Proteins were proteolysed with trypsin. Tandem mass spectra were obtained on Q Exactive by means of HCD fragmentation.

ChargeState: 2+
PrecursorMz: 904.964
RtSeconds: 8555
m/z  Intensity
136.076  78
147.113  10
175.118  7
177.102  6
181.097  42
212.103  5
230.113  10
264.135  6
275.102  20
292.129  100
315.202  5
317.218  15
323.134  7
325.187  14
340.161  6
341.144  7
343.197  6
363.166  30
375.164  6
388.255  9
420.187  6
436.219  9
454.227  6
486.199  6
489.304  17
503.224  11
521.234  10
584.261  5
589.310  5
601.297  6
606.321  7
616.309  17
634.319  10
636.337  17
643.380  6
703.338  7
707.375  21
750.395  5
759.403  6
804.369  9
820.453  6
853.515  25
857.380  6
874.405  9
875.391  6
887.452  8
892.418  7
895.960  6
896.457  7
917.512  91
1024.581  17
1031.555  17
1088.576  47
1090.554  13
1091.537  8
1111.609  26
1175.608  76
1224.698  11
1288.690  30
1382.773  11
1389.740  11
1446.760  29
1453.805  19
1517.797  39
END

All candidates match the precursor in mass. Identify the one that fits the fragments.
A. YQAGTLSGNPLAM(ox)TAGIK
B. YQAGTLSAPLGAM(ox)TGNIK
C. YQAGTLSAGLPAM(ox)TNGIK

Answer: A

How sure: very strong
Peaks accounted for: 292.129 b2, 917.512 y9, 136.076 immonium Y, 1175.608 y12, 1088.576 y11, 1517.797 y16, 363.166 b3, 1288.690 y13, 1446.760 y15, 1111.609 y12-CH4SO, 853.515 y9-CH4SO, 707.375 y7, 275.102 b2-NH3, 1453.805 y16-CH4SO, 636.337 y6, 1024.581 y11-CH4SO, 616.309 b6-H2O, 1031.555 y10, 489.304 y5, 317.218 y3, 325.187 internal NPL, 1389.740 y14, 1224.698 y13-CH4SO, 503.224 b5-H2O, 147.113 y1, 634.319 b6, 230.113 internal AGT, 521.234 b5, 874.405 b9-H2O, 388.255 y4, 896.457 precursor-NH3++, 703.338 b7-H2O, 892.418 b9, 606.321 a6, 875.391 b9-NH3, 601.297 internal PLAM(ox)TA, 895.960 precursor-H2O++, 759.403 y16++, 264.135 a2, 420.187 b4, 643.380 y7-CH4SO, 343.197 internal AGTL, 820.453 y8, 212.103 internal NP, 750.395 y16-H2O++